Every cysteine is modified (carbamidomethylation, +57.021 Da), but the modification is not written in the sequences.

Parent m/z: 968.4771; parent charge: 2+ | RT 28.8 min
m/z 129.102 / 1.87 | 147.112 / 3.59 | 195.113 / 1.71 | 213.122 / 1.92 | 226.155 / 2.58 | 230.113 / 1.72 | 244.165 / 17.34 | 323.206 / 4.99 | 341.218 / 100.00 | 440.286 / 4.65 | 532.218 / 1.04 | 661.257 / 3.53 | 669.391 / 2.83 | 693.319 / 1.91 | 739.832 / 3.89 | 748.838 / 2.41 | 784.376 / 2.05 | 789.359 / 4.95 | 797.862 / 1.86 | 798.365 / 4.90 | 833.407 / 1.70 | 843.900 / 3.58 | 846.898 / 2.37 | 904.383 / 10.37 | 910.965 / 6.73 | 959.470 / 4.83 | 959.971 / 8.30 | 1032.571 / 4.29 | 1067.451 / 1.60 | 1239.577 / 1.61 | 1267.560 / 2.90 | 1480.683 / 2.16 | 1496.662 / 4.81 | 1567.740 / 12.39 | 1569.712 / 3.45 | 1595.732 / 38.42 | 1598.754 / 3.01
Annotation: 147.112 -> y1 | 244.165 -> y2 | 341.218 -> y3 | 440.286 -> y4 | 669.391 -> y6 | 1032.571 -> y9 | 910.965 -> y15 2+ | 532.218 -> b4 | 661.257 -> b5 | 789.359 -> b6 | 904.383 -> b7 | 1067.451 -> b8 | 1267.560 -> b10 | 1496.662 -> b12 | 748.838 -> b12 2+ | 1595.732 -> b13 | 798.365 -> b13 2+ | 846.898 -> b14 2+ | 129.102 -> y1-H2O | 226.155 -> y2-H2O | 323.206 -> y3-H2O | 739.832 -> b12-H2O 2+ | 1567.740 -> a13 | 959.470 -> precursor-H2O 2+ | 959.971 -> precursor-NH3 2+ | 195.113 -> PP internal | 230.113 -> TQ internal
Assignment: DRMEEKDYTVTQVPPK (high, 99%)
Mods: none
Formula: C83H134N22O29S
Calculated mass: 1934.9408 Da
Bond coverage: 11 of 15
Protein match: BTB/POZ domain-containing protein KCTD17 (KCTD17, Q8N5Z5)
Residues: 119-134
Taxon: Homo sapiens
Measured neutral mass: 1934.940 Da
Order not fixed by the main ion series: R2-E4, T9-V10, T11-Q12

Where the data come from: This sample is of Homo sapiens origin. For digestion, trypsin was used. Which fragmentation method? HCD.